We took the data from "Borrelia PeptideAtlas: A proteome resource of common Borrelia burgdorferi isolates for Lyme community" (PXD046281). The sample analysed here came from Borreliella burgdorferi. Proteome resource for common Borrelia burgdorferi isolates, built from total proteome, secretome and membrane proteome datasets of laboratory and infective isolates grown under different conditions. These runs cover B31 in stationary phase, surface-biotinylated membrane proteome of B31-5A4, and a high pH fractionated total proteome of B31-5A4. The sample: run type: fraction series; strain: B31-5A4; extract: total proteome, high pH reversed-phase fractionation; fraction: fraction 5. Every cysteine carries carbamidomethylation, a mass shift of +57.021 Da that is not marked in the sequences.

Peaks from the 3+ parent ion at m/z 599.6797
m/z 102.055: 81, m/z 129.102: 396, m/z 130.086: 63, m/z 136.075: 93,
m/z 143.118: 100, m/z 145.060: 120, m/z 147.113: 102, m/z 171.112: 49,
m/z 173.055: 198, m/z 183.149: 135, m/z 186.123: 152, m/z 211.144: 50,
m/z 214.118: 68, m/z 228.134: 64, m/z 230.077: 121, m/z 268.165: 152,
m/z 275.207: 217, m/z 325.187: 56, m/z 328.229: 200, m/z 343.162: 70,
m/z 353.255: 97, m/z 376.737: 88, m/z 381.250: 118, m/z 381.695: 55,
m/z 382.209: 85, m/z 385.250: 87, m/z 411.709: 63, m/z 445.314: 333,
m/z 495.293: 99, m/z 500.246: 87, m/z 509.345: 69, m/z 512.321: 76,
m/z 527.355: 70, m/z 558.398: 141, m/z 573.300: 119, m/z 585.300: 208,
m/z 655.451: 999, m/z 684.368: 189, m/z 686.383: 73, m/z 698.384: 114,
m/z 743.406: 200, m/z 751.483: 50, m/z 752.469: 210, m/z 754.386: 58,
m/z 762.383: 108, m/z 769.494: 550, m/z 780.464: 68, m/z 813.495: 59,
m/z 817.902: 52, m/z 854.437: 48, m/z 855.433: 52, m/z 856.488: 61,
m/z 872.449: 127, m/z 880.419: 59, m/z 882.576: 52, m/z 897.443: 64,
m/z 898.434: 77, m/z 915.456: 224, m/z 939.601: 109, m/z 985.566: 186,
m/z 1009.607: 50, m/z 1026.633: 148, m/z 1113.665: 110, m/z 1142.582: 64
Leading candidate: [Acetyl]-EGLKN[Deamidated]VSSGINPIGIKK
Probability: 0.85
Other candidates: none
Modifications: acetylation on the N-terminus and deamidation on N5 | Chemical formula: C79H137N21O26 | Explained intensity: 58% | Neutral mass: 1796.017 Da | Order not shown by the fragments: E1-V6, G14-I15
Peak labels: 147.113 = y1, 275.207 = y2, 445.314 = y4, 558.398 = y5, 655.451 = y6, 328.229 = y6^2+, 769.494 = y7, 385.250 = y7^2+, 882.576 = y8, 939.601 = y9, 1026.633 = y10, 1113.665 = y11, 129.102 = y1-H2O, 130.086 = y1-NH3, 752.469 = y7-NH3, 376.737 = y7-NH3^2+, 1009.607 = y10-NH3, 143.118 = int. GL-CO, 145.060 = int. SG, 171.112 = int. GL, 183.149 = int. PI-CO, 211.144 = int. PI, 228.134 = int. IN, 268.165 = int. PIG, 325.187 = int. INP, 381.250 = int. PIGI, 382.209 = int. GINP, 509.345 = int. PIGIK, 102.055 = imm E